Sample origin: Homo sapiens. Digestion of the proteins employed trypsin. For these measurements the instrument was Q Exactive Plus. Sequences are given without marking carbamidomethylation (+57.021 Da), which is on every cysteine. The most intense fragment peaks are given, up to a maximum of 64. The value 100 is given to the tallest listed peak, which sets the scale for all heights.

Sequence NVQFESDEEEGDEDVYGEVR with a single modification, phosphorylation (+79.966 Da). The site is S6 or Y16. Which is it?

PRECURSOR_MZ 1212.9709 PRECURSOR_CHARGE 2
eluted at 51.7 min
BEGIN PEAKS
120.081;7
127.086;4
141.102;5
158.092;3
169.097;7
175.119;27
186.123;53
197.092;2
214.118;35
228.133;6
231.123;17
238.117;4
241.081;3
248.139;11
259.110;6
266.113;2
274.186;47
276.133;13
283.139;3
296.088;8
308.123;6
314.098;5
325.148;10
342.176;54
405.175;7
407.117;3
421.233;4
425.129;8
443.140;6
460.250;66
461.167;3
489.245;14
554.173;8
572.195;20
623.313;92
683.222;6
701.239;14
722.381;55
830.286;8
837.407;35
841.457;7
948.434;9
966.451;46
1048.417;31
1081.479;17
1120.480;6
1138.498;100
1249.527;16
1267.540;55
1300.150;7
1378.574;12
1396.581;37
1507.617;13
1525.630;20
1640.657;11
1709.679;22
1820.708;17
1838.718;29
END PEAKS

y5+ at 623.313, y10+ at 1138.498 and y11+ at 1267.540 will fit S6 but will not fit Y16. S6 carries the modification: NVQFES[Phospho]DEEEGDEDVYGEVR.

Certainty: high
Explained peaks: y1+ at 175.119 | y2+ at 274.186 | y4+ at 460.250 | y5+ at 623.313 | y6+ at 722.381 | y7+ at 837.407 | y8+ at 966.451 | y9+ at 1081.479 | y10+ at 1138.498 | y11+ at 1267.540 | y12+ at 1396.581 | y13+ at 1525.630 | y14+ at 1640.657 | b2+ at 214.118 | b3+ at 342.176 | b4+ at 489.245 | y1-NH3+ at 158.092 | y8-H2O+ at 948.434 | y10-H2O+ at 1120.480 | y11-H2O+ at 1249.527 | y12-H2O+ at 1378.574 | y13-H2O+ at 1507.617 | y15-H3PO4+ at 1709.679 | y16-H3PO4+ at 1838.718 | b2-NH3+ at 197.092 | b3-NH3+ at 325.148 | a2+ at 186.123 | internal-VQ at 228.133 | internal-QF-CO at 248.139 | internal-QF at 276.133 | internal-QFE at 405.175 | Imm-F at 120.081